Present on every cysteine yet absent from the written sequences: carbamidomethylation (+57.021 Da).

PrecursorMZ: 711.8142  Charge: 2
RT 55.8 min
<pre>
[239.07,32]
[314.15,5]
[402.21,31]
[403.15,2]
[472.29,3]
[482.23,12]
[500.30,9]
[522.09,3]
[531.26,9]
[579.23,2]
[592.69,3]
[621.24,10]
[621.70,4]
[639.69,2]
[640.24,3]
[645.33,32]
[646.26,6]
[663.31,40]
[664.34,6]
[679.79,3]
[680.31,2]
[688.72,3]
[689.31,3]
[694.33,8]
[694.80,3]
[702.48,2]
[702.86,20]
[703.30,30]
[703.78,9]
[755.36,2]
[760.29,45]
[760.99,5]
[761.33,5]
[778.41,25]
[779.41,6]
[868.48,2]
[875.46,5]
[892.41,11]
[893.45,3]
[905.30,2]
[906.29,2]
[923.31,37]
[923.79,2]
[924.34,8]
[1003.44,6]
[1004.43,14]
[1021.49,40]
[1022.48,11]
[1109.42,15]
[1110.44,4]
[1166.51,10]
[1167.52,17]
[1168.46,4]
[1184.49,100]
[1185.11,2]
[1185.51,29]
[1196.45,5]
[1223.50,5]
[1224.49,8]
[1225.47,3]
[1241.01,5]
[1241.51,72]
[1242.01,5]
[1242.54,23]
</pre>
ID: LISWYDNEYGY
Estimated probability: 99%
PTMs: none | Chemical formula: C68H87N13O21 | Mass error: -0.1 ppm | Matched intensity: 78% | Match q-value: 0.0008 | Termini: one end was not made by the enzyme | Order taken from the database: none
Fragment annotation: 239.07: y2, 402.21: y3, 531.26: y4, 645.33: y5, 760.29: y6, 923.31: y7, 1109.42: y8, 1196.45: y9, 314.15: b3, 500.30: b4, 663.31: b5, 778.41: b6, 892.41: b7, 1021.49: b8, 1184.49: b9, 1241.51: b10, 905.30: y7-H2O, 482.23: b4-H2O, 875.46: b7-NH3, 1003.44: b8-H2O, 1004.43: b8-NH3, 1166.51: b9-H2O, 1167.52: b9-NH3, 1223.50: b10-H2O, 1224.49: b10-NH3, 472.29: a4, 702.86: p-H2O++, 403.15: y3 iso1, 646.26: y5 iso1, 664.34: b5 iso1, 779.41: b6 iso1, 893.45: b7 iso1, 1022.48: b8 iso1, 1110.44: y8 iso1, 1168.46: b9-NH3 iso1, 1225.47: b10-NH3 iso1

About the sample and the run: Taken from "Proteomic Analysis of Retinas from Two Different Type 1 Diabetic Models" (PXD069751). The analysed material came from Mus musculus. Conditions of this sample: material: retina. Proteolysis was carried out with trypsin. Acquisition details: instrument Orbitrap Eclipse, fragmentation CID. Fragments were measured at unit resolution, so match them within 0.5 m/z.